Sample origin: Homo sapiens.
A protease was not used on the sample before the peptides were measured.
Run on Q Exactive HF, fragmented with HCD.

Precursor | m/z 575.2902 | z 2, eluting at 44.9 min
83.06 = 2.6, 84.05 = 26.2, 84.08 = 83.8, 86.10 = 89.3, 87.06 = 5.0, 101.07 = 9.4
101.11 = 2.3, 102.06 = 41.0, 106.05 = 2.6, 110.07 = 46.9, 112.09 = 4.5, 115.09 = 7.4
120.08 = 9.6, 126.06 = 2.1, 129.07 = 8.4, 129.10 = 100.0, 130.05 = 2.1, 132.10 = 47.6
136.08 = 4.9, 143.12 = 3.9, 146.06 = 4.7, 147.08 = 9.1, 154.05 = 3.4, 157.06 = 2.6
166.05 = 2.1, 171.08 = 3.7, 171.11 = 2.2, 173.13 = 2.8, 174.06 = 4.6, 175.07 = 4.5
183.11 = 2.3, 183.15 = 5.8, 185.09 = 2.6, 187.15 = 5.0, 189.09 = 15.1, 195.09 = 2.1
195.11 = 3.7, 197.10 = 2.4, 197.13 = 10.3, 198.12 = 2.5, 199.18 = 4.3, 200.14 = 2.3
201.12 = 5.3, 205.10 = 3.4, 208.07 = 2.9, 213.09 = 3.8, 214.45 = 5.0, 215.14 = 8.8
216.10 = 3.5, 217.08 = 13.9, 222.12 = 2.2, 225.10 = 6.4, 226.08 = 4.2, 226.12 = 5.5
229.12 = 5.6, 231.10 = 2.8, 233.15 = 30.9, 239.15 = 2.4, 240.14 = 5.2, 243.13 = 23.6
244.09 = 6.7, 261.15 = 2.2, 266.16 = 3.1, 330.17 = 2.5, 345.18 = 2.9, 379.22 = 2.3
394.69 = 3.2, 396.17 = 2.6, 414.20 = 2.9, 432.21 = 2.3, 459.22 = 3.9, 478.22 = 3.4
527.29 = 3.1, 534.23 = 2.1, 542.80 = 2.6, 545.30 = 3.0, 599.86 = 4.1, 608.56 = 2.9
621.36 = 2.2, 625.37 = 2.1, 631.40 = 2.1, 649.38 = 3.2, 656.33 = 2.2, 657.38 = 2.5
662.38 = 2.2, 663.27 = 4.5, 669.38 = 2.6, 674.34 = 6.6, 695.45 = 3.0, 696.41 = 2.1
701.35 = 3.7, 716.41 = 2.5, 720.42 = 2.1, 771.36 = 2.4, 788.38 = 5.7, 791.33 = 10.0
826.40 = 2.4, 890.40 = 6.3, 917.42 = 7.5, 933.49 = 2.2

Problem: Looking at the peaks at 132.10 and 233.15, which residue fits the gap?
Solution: The two peaks differ by 101.05; this matches threonine (T), residue mass 101.05.

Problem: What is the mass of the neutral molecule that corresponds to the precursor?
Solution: (m/z − 1.00728) × 2 = 1148.566 Da.

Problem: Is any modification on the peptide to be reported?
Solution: Negative.

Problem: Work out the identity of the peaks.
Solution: [(86.10, "immonium L/I"), (84.08, "immonium K-NH3"), (132.10, "y1"), (102.06, "immonium E"), (233.15, "y2"), (84.05, "immonium E-H2O"), (189.09, "a2"), (217.08, "b2"), (215.14, "y2-H2O"), (917.42, "b8"), (674.34, "b6"), (788.38, "b7"), (87.06, "immonium N"), (459.22, "b8²⁺"), (394.69, "b7²⁺"), (527.29, "b5-H2O"), (545.30, "b5"), (414.20, "b4-H2O"), (345.18, "b3"), (330.17, "internal SLE"), (771.36, "b7-NH3"), (432.21, "b4"), (101.11, "immonium K"), (933.49, "y8"), (656.33, "b6-H2O")]

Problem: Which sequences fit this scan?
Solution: SEKSLENETL
Estimated probability: 0.99

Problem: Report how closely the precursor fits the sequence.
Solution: The theoretical m/z is 575.2853, which gives an error of +8.5 ppm.

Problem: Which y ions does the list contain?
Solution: y1, y2 and y8.

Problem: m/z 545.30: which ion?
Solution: m/z 545.30: b5, the first 5 residues (SEKSL), charge 1+.